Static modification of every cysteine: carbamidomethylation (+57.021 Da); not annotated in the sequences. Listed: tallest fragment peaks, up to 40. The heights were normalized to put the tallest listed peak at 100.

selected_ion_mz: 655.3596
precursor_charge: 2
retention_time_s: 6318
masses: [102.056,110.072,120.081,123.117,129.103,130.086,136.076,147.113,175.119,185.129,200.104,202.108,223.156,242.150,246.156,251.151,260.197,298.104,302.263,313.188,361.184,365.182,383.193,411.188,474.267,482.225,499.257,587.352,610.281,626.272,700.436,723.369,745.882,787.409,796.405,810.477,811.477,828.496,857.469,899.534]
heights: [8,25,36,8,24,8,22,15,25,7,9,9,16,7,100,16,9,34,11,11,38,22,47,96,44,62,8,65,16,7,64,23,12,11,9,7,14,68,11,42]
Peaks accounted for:
y1 +R 175.119
y2 +A 246.156
y3 +D 361.184
y4 +L 474.267
y5 +L 587.352
y6 +L 700.436
y7 +Q 828.496
y8 +A 899.534
b3 +(pyro)-QGE 298.104
b4 +L 411.188
b5 +A 482.225
b6 +Q 610.281
b7 +L 723.369
y7-H2O 810.477
a4 383.193
internal-LA 185.129
internal-AQ 200.104
internal-QL 242.150
internal-LAQ 313.188
immonium E 102.056
ID: (pyro)-QGELAQLLLDAR, confident, 99%
Calculated monoisotopic mass: 1308.7038 Da
Mass error: +0.7 ppm
Cleavages seen: 9 of 11
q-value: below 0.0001
Protein match: SPX domain-containing protein (Esi_0070_0005, D8LS38)
Organism: Ectocarpus siliculosus
Observed mass: 1308.705 Da
Residues whose order the peaks leave open: Q1-E3

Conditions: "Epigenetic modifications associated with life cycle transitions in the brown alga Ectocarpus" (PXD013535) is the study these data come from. Species sampled: Ectocarpus siliculosus. Sample conditions: strain: Ec32; material: histones from isolated nuclei; extract: acid-extracted histones, SDS-PAGE gel band, protease digest. The proteins were cleaved with trypsin. Instrument: Q Exactive HF-X, HCD.